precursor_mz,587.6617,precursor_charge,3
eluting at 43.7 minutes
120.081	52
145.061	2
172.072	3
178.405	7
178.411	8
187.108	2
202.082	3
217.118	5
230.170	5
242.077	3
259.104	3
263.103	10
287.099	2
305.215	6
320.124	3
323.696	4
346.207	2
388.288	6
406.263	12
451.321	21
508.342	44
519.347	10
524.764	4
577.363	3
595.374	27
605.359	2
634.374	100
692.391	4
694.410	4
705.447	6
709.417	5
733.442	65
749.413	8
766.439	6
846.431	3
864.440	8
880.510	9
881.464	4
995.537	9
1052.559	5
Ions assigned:
* 120.081 = Imm-F
* 145.061 = int SG
* 172.072 = int GN
* 202.082 = int NS
* 259.104 = int GNS
* 263.103 = int FD
* 287.099 = int DGN
* 305.215 = whole tag
* 320.124 = int FDG
* 346.207 = y4-H2O 2+
* 406.263 = b1
* 451.321 = y1
* 508.342 = y2
* 519.347 = b2
* 577.363 = y3-H2O
* 595.374 = y3
* 634.374 = b3
* 692.391 = y4-NH3
* 705.447 = a4
* 709.417 = y4
* 733.442 = b4
* 749.413 = y5-NH3
* 766.439 = y5
* 864.440 = y6-NH3
* 880.510 = b5
* 881.464 = y6
* 995.537 = b6
* 1052.559 = b7
Possible identities:
- [TMTpro]-TIDVFDGNSGK[TMTpro] 99%
Formula: C65[13C]14H127N15[15N]4O25 | Error: +1.8 ppm | Bond coverage: 10 of 10 | Source protein: DNA damage-binding protein 2 (DDB2, Q92466) | Location: 371-381 | Taxon: Homo sapiens | Observed mass: 1759.963 Da

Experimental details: Sample origin: Homo sapiens. Recorded for this sample: strain: HCT116; material: cell lysate; extract: soluble fraction after 48-58 °C heat gradient; multiplexed treatments: water control, O-acetyl-ADP-ribose, ADP-ribose, nicotinamide, NAD, AMP (1 mM each). The protease here was trypsin. Spectra were acquired by HCD fragmentation; the instrument was Orbitrap Fusion Lumos.